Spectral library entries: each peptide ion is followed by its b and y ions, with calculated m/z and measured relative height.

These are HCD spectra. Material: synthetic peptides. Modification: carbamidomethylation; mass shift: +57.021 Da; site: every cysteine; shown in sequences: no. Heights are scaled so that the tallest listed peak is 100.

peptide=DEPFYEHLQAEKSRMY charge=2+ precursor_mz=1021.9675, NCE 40
182.081 5 y_1
245.077 70 b_2
313.122 5 y_2
342.130 43 b_3
469.223 16 y_3
489.198 6 b_4
556.255 27 y_4
631.819 12 y_10++
652.261 8 b_5
684.350 58 y_5
777.872 6 y_12++
813.392 23 y_6
884.429 71 y_7
918.363 7 b_7
1012.488 95 y_8
1125.572 100 y_9
1262.631 73 y_10
1391.674 49 y_11
1554.737 19 y_12
1701.805 7 y_13

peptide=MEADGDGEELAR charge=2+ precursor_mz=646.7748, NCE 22
175.119 4 y_1
246.156 7 y_2
261.090 76 b_2
332.127 26 b_3
359.240 5 y_3
447.154 17 b_4
488.283 10 y_4
516.733 17 y_10++
581.255 11 y_11++
617.325 6 y_5
619.203 7 b_6
674.347 24 y_6
789.374 11 y_7
846.395 32 y_8
961.422 38 y_9
1032.459 100 y_10
1047.394 4 b_10
1161.502 12 y_11

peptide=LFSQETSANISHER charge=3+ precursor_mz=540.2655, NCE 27
175.119 4 y_1
261.160 20 b_2
304.162 2 y_2
348.192 3 b_3
378.193 1 y_6++
413.712 1 y_7++
441.220 4 y_3
457.228 4 y_8++
507.752 12 y_9++
528.253 18 y_4
572.273 16 y_10++
605.293 2 b_5
636.302 9 y_11++
641.337 3 y_5
679.818 100 y_12++
753.353 24 y_13++
755.379 9 y_6
826.417 5 y_7
913.449 7 y_8
1014.496 9 y_9
1143.539 7 y_10

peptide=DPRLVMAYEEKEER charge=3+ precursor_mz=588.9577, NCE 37
175.119 100 y_1
213.087 3 b_2
281.153 8 y_4++
304.162 59 y_2
345.674 9 y_5++
369.188 9 b_3
410.196 4 y_6++
433.204 55 y_3
482.272 8 b_4
491.727 13 y_7++
527.246 8 y_8++
561.299 61 y_4
581.341 15 b_5
690.342 75 y_5
712.381 14 b_6
783.418 13 b_7
819.384 62 y_6
825.419 6 y_13++
982.448 21 y_7
1053.485 15 y_8
1184.525 4 y_9

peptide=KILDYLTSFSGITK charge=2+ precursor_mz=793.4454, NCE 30
147.113 59 y_1
242.186 36 b_2
248.160 74 y_2
355.270 30 b_3
418.266 25 y_4
470.297 41 b_4
505.298 41 y_5
633.361 29 b_5
652.366 25 y_6
739.398 45 y_7
746.445 34 b_6
840.446 94 y_8
953.530 64 y_9
1081.593 18 b_9
1116.594 70 y_10
1225.646 14 b_11
1231.620 55 y_11
1344.705 100 y_12
1457.789 20 y_13

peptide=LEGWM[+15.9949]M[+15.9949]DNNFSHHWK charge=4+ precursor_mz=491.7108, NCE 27
147.113 8 y_1
243.134 42 b_2
333.192 24 y_2
421.209 8 y_6++
470.251 8 y_3
478.230 8 y_7++
493.536 23 y_11+++
535.252 45 y_8++
555.563 15 y_12+++
574.570 20 y_13+++
592.765 73 y_9++
607.310 13 y_4
633.270 22 b_5
666.283 100 y_10++
694.342 26 y_5
739.801 50 y_11++
841.410 14 y_6

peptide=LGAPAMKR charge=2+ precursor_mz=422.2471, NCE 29
171.113 48 b_2
175.119 26 y_1
242.150 11 b_3
253.149 1 y_4++
301.676 100 y_5++
303.214 2 y_2
337.194 15 y_6++
365.705 15 y_7++
434.254 9 y_3
505.292 17 y_4
602.344 74 y_5
673.381 11 y_6
730.403 41 y_7

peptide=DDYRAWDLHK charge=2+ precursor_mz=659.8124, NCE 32
147.113 27 y_1
231.061 2 b_2
284.172 33 y_2
397.256 31 y_3
512.283 2 y_4
544.785 75 y_8++
550.226 5 b_4
586.760 14 b_9++
602.299 10 y_9++
698.362 3 y_5
769.399 3 y_6
807.342 9 b_6
922.369 100 b_7
1035.453 64 b_8
1172.512 12 b_9